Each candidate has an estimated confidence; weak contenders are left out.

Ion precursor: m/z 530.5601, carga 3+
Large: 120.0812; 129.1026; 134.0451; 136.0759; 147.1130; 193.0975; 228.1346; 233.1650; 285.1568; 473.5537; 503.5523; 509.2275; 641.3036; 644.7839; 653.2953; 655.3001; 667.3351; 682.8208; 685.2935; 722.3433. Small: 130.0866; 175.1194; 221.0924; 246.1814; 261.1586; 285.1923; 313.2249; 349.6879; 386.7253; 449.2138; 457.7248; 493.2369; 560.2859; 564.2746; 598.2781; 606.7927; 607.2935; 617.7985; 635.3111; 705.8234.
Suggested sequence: GYFEDRRPSSNM(+15.99)D, 0.50
Peak identities:
  120.0812 imm. F
  134.0451 y1
  136.0759 imm. Y
  193.0975 a2
  221.0924 b2
  509.2275 prec-CH4SO+++
  598.2781 b10++
  653.2953 y11-CH4SO++
  655.3001 b11++
  685.2935 y11++

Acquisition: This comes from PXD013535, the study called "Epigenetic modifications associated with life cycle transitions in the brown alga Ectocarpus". Sample origin: Ectocarpus siliculosus. Experimental condition: strain: Ec32; material: histones from isolated nuclei; extract: acid-extracted histones, SDS-PAGE gel band, protease digest. The peptides result from digestion with trypsin. Precursors were fragmented using HCD; instrument: Q Exactive HF-X.